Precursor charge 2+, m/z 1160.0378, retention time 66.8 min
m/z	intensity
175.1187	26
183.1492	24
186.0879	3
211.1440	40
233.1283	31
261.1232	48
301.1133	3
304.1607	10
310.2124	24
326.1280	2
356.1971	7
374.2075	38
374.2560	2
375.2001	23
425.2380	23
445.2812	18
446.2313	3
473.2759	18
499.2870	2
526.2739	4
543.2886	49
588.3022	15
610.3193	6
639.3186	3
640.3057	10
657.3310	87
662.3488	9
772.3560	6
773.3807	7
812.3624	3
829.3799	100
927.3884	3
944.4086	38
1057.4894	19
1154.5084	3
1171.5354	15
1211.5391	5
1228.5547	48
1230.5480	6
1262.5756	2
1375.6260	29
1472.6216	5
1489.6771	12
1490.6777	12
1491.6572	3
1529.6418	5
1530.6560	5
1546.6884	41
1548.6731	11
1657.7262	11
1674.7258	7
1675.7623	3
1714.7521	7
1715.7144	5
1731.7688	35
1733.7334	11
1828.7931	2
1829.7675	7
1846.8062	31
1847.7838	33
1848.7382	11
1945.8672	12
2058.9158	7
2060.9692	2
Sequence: YPLVDGQGNFGNIDGDNPAAER (0.99)
Chemical formula: C99H147N29O36
Theoretical neutral mass: 2318.0564 Da
Precursor error: +2.0 ppm
Explained intensity: 90%
Bond coverage: 20 of 21
Measured neutral mass: 2318.061 Da
Fragment ions: 175.1187: y(1) | 183.1492: int(PL-CO) | 186.0879: int(GQ) | 211.1440: int(PL) | 233.1283: a(2) | 261.1232: b(2) | 301.1133: int(DGQ) | 304.1607: y(2) | 310.2124: int(PLV) | 356.1971: b(3)-H2O | 374.2075: b(3) | 375.2001: y(3) | 425.2380: int(PLVD) | 445.2812: a(4) | 446.2313: y(4) | 473.2759: b(4) | 543.2886: y(5) | 588.3022: b(5) | 610.3193: int(PLVDGQ) | 639.3186: y(6)-H2O | 640.3057: y(6)-NH3 | 657.3310: y(6) | 772.3560: y(7) | 773.3807: b(7) | 812.3624: y(8)-NH3 | 829.3799: y(8) | 927.3884: y(9)-NH3 | 944.4086: y(9) | 1057.4894: y(10) | 1154.5084: y(11)-NH3 | 1171.5354: y(11) | 1211.5391: y(12)-NH3 | 1228.5547: y(12) | 1262.5756: b(12) | 1375.6260: y(13) | 1472.6216: y(14)-NH3 | 1489.6771: y(14) | 1490.6777: b(14) | 1529.6418: y(15)-NH3 | 1530.6560: y(15)-NH3+i | 1546.6884: y(15) | 1657.7262: y(16)-NH3 | 1674.7258: y(16) | 1714.7521: y(17)-NH3 | 1731.7688: y(17) | 1828.7931: y(18)-H2O | 1829.7675: y(18)-NH3 | 1846.8062: y(18) | 1945.8672: y(19)

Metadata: Taxonomy: Hyphomicrobium sp. MC8b. Cleaved with trypsin. Spectra were acquired on Q Exactive HF.